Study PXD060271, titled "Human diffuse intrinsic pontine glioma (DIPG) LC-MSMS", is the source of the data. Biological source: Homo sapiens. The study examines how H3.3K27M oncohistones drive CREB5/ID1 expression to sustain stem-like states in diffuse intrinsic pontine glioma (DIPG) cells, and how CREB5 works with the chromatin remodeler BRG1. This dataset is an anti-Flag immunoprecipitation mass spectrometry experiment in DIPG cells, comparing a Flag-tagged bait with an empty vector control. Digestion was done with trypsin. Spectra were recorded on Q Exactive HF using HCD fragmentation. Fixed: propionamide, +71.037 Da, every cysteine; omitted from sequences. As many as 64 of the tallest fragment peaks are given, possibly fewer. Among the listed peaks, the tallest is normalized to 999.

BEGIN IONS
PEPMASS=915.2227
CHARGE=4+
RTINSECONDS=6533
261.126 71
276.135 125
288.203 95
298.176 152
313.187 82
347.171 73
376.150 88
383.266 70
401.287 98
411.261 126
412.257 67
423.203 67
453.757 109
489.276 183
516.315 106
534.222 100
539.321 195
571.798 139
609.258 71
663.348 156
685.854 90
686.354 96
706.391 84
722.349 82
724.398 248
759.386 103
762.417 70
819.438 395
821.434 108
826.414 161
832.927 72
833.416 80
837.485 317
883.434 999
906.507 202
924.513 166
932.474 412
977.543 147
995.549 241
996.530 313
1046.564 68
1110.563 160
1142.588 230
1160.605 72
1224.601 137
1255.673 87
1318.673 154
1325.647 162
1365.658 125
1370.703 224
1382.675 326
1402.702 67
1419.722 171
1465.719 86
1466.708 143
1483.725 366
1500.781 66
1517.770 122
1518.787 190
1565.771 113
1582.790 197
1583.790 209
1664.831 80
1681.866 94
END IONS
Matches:
  SPLLQGGALSAM[Oxidation]LDFFQALVVTGTNNLGYM[Oxidation]DLLR (prob. 0.99)
Modifications: oxidation on M12 and oxidation on M30
Calculated monoisotopic mass: 3656.8582 Da
Mass error: +0.9 ppm
Matched intensity: 79%
Bond coverage: 25 of 33
Source protein: Cullin-associated NEDD8-dissociated protein 1 (CAND1, Q86VP6)
Location: 744-777
Species: Homo sapiens
Neutral mass: 3656.862 Da
Peak annotations: 883.434 is y7 | 819.438 is y7-CH4SO | 1483.725 is y13 | 1382.675 is y12 | 837.485 is b9 | 724.398 is b8 | 995.549 is b11 | 1142.588 is b12 | 1370.703 is b14 | 1583.790 is y14 isotope | 906.507 is b10-H2O | 1582.790 is y14 | 539.321 is b5 | 1518.787 is y14-CH4SO | 1419.722 is y13-CH4SO | 924.513 is b10 | 1325.647 is y11 | 826.414 is y6 | 1110.563 is y9 | 663.348 is y5 | 1318.673 is y12-CH4SO | 298.176 is b3 | 977.543 is b11-H2O | 1466.708 is y13-NH3 | 1224.601 is y10 | 411.261 is b4 | 1365.658 is y12-NH3 | 276.135 is int(FQ) | 1517.770 is b15 | 1565.771 is y14-NH3 | 516.315 is y4 | 401.287 is y3 | 288.203 is y2 | 1681.866 is y15 | 1255.673 is b13 | 1465.719 is y13-H2O | 706.391 is b8-H2O | 313.187 is int(QAL) | 1664.831 is b16 | 347.171 is int(FQA) | 832.927 is y15-NH3++ | 1160.605 is y10-CH4SO | 261.126 is int(M[Oxidation]L) | 383.266 is a4 | 762.417 is y6-CH4SO | 1046.564 is y9-CH4SO | 412.257 is int(LLQG) | 423.203 is int(FFQ)